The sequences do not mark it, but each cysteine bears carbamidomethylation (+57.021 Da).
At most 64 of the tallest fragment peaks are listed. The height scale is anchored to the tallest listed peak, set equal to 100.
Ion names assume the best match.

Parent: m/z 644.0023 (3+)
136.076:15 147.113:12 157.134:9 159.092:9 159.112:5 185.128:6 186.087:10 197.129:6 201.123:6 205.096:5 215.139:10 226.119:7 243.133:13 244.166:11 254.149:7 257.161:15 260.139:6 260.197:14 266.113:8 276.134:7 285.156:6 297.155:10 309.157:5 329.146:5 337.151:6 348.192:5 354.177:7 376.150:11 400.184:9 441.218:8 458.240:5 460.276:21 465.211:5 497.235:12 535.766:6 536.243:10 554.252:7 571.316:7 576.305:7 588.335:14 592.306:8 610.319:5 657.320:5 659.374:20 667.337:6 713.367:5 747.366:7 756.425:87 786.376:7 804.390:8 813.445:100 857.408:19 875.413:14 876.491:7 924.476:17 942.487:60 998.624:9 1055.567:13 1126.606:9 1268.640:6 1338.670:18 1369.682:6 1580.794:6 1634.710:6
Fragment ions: 147.113 [y1+ +K], 260.197 [y2+ +I], 460.276 [y4+ +AE], 588.335 [y5+ +Q], 659.374 [y6+ +A], 756.425 [y7+ +P], 813.445 [y8+ +G], 942.487 [y9+ +E], 1055.567 [y10+ +I], 1126.606 [y11+ +A], 186.087 [b3+ +GAG], 285.156 [b4+ +V], 400.184 [b5+ +D], 657.320 [b8+ +SLG], 804.390 [b9+ +F], 924.476 [y9-H2O+], 786.376 [b9-H2O+], 857.408 [b10-H2O+], 257.161 [a4+], 157.134 [internal AI-CO], 185.128 [internal AI], 201.123 [internal SL], 205.096 [internal GF], 215.139 [internal IE-CO], 226.119 [internal GPA], 243.133 [internal IE], 276.134 [internal GFA], 297.155 [internal PAQ], 329.146 [internal QAE], 354.177 [internal GPAQ], 497.235 [internal PAQAE], 610.319 [internal PAQAEI]
Peptide call: GAGVDSLGFAIEGPAQAEIK (prob. 0.99)
Theoretical neutral mass: 1928.9844 Da; Precursor mass error: +0.4 ppm; Explained intensity: 69%; Backbone bonds with an ion: 14 of 19; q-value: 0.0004; Source protein: Calponin-homology (CH) domain-containing protein (NEMVEDRAFT_v1g239614, A7RNL3); Species: Nematostella vectensis

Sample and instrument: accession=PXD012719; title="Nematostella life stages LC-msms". The sample was prepared from Nematostella vectensis. Digestion of the proteins employed trypsin. Data were collected on Q Exactive. Multiply charged fragments may be listed at their singly charged m/z, since the data were charge-deconvoluted.